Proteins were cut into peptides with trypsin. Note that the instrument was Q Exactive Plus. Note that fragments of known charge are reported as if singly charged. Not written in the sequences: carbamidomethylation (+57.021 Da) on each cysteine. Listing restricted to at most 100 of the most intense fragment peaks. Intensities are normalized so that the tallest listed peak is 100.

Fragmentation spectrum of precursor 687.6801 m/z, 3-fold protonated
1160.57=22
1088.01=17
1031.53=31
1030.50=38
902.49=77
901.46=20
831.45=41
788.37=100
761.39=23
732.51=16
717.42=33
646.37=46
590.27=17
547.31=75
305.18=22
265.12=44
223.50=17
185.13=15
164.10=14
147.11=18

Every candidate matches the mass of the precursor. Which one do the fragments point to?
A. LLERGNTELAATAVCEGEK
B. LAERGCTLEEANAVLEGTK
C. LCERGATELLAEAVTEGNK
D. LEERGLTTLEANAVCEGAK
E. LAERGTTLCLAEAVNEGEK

B: LAERGCTLEEANAVLEGTK.

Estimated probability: 99%
Peak assignments:
* 147.11 = y1
* 185.13 = b2
* 305.18 = y3
* 547.31 = y5
* 646.37 = y6
* 717.42 = y7
* 788.37 = b7
* 831.45 = y8
* 901.46 = b8
* 902.49 = y9
* 1030.50 = b9
* 1031.53 = y10
* 1160.57 = y11